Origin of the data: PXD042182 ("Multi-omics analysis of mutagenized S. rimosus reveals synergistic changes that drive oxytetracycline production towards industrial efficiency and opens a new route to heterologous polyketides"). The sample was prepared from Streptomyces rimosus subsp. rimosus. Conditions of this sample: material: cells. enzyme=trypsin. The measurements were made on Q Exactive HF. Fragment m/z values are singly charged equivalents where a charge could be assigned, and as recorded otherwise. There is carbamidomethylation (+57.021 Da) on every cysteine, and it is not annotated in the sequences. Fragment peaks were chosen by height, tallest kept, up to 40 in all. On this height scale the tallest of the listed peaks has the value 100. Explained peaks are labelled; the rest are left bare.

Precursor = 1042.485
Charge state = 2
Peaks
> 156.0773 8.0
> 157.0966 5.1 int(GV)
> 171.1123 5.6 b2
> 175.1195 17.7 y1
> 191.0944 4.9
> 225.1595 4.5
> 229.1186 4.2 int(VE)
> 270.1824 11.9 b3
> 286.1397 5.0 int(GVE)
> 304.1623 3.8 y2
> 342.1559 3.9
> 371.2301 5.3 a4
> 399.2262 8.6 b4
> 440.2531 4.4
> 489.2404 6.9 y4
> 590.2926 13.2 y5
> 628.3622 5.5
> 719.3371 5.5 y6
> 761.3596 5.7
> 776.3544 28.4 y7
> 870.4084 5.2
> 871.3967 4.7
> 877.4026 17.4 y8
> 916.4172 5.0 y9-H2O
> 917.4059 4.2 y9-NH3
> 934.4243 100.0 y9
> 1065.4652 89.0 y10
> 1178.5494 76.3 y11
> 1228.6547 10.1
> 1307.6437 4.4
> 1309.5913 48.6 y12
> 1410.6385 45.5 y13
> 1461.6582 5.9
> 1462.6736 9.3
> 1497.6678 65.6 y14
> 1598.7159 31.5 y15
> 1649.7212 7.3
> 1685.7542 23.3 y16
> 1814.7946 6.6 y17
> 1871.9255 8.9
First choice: LGVESTSTMLMGTGETNAER
Estimated probability: 0.99
Matched intensity: 87% | Cleavages seen: 17 of 19 | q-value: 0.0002 | Source protein: Cyclic dehypoxanthine futalosine synthase (mqnE2, A0ABY3Z4A0) | Residues: 213-232 | Organism: Streptomyces rimosus | Measured neutral mass: 2082.955 Da